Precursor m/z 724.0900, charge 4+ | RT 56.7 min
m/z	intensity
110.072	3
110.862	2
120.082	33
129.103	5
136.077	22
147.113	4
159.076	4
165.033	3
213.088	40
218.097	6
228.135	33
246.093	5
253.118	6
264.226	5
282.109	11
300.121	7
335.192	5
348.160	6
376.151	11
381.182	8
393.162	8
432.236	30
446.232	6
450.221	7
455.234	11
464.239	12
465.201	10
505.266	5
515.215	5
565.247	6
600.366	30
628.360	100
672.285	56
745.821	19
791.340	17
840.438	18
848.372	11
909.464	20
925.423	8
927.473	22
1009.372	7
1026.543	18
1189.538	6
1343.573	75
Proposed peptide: QRFPVPDSVLN[Deamidated]MFPGTEEGPEDDSTK (fairly high, 85%)
Formula: C125H189N31O46S; Precursor error: +6.4 ppm; Intensity explained: 77%; Bonds covered: 11 of 25; Observed mass: 2892.331 Da; Order not fixed by the main ion series: Q1-F3, P4-V5, P6-D7, L10-E18, P20-E21, S24-T25
Peak annotations:
ion	m/z
imm(F)	120.082
y1-H2O	129.103
y1	147.113
int. GT	159.076
int. PD	213.088
int. PDS-H2O	282.109
int. PDS	300.121
y3	335.192
b3	432.236
y4	450.221
b8-H2O++	455.234
b8++	464.239
y5	565.247
a5	600.366
b5	628.360
y13-H2O++	672.285
y14-H2O++	745.821
y7	791.340
b7	840.438
y8	848.372
b8-H2O	909.464
b8	927.473
b9	1026.543
y13-H2O	1343.573

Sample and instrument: This one is from Homo sapiens. Proteins were digested with trypsin. Fragmentation = HCD.